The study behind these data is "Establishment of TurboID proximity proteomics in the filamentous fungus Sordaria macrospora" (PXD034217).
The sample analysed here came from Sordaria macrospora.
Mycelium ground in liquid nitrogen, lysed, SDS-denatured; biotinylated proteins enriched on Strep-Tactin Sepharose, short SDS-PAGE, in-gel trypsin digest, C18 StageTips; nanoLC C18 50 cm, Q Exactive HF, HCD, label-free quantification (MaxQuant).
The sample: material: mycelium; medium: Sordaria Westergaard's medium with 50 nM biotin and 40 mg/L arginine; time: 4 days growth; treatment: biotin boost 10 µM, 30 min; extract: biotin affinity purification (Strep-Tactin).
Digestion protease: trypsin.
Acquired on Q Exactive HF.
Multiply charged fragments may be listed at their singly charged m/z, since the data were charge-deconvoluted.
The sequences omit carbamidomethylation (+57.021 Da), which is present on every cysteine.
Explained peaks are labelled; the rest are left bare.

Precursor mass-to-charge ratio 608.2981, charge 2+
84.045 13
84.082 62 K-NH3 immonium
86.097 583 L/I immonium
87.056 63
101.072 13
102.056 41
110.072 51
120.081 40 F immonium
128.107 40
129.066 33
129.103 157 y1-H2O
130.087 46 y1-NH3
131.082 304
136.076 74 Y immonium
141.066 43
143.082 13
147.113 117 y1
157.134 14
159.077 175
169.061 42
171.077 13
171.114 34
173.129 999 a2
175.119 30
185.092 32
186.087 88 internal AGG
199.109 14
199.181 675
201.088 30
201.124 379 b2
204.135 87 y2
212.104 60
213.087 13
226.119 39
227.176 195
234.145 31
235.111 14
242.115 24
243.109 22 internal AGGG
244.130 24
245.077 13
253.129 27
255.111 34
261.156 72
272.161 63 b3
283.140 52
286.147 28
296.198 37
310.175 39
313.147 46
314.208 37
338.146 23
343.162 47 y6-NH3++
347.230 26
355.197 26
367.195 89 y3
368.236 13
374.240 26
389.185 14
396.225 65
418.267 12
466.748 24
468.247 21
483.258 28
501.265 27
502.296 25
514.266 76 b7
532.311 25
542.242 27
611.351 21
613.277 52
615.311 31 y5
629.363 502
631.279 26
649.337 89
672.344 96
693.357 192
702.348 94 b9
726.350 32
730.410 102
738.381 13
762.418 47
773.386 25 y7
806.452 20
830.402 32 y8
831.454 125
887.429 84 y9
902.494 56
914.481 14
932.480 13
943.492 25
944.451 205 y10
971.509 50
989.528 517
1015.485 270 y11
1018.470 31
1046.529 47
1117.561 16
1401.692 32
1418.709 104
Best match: SIAGGGASTFYGK (confidence 0.99)
Elemental formula: C54H82N14O18
Calculated mass: 1214.5932 Da
Precursor mass error: -9.5 ppm
Explained intensity: 42%
Taxon: Sordaria macrospora
Observed mass: 1214.582 Da
Residues the ladder does not order: S1-I2